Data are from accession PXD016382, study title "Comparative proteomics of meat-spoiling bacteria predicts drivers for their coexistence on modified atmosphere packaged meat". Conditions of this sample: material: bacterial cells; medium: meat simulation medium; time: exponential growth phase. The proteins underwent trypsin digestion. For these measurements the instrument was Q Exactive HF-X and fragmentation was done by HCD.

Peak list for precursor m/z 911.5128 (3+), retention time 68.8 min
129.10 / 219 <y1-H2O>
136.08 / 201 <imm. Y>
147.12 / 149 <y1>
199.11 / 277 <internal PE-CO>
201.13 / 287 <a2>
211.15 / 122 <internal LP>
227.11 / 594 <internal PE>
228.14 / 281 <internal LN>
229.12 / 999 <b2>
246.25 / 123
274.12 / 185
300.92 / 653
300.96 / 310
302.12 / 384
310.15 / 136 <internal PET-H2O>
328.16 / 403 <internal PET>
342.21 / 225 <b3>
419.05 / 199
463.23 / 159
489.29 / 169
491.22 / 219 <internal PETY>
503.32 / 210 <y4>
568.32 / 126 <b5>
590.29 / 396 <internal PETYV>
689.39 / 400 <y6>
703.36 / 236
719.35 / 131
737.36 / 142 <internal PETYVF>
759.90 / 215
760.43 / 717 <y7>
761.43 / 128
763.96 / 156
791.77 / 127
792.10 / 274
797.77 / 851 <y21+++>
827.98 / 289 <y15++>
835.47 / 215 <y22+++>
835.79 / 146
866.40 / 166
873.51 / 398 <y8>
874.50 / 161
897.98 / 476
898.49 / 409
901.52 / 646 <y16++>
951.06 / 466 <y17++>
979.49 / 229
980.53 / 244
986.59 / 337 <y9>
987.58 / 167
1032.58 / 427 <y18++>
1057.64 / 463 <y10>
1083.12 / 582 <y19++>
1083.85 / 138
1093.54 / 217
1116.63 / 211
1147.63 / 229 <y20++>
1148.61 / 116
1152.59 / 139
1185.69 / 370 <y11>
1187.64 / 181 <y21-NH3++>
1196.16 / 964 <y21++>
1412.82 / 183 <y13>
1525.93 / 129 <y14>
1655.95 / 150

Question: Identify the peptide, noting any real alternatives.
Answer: LDLPETYVFELNLQALLAADKVEK
How sure: very high, 99%